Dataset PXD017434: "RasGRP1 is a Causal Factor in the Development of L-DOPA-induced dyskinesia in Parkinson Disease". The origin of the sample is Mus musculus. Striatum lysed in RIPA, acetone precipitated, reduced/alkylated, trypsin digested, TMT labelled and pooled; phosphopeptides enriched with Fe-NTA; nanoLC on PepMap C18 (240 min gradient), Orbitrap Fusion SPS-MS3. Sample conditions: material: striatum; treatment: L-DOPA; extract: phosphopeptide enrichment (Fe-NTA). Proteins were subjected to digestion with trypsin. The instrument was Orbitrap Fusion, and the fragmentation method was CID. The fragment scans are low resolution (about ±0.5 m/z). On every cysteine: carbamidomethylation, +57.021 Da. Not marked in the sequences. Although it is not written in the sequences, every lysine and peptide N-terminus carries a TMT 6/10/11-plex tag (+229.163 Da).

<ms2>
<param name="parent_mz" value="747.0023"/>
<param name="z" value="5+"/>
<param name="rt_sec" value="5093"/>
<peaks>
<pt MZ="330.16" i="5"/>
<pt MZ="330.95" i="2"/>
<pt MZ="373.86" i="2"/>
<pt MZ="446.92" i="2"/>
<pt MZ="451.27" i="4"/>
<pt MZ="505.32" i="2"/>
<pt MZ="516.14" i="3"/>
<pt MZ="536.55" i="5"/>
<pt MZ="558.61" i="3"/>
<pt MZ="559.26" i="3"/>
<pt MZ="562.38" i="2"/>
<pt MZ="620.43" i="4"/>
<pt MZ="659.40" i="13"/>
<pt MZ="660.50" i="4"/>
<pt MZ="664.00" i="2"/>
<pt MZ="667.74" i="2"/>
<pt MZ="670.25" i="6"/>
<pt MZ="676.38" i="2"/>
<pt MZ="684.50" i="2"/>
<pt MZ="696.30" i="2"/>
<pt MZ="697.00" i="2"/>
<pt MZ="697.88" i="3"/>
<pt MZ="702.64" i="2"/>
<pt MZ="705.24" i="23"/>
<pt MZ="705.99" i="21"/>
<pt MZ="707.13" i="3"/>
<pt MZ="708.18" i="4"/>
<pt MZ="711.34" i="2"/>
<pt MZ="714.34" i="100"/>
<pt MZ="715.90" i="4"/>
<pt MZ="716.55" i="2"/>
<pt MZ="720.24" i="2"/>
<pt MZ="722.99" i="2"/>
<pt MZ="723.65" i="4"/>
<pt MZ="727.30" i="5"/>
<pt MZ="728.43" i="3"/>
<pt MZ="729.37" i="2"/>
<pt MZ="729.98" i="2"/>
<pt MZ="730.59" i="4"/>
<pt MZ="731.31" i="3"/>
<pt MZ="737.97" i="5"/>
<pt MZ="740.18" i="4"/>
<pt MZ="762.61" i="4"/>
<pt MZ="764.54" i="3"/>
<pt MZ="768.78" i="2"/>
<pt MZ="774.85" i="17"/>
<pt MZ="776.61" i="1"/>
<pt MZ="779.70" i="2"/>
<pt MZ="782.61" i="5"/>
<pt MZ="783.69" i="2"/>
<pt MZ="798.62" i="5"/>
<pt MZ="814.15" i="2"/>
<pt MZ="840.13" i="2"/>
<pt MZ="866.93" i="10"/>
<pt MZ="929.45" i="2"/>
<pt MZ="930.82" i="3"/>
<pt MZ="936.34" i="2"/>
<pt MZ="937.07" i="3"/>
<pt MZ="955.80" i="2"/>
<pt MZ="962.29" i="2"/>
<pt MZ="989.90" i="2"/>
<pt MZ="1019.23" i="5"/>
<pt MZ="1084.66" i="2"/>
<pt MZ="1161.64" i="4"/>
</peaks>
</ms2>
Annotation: 705.24 (b11^2) | 774.85 (y21^3) | 659.40 (y4) | 866.93 (b15^2 or b23-NH3^3) | 1161.64 (y21^2) | 660.50 (y4+i) | 505.32 (y2) | 562.38 (y3)
Candidates:
#1 KAEAAAAPAVAPGPAQPGHVSPT[+79.9663]PATTSPGEK (35%)
#2 KAEAAAAPAVAPGPAQPGHVS[+79.9663]PTPATTSPGEK (30%)
#3 KAEAAAAPAVAPGPAQPGHVSPTPATTS[+79.9663]PGEK (20%)
Protein match: Numb-like protein (Numbl, O08919) | Protein positions: 243-274 | Protein's organism: Mus musculus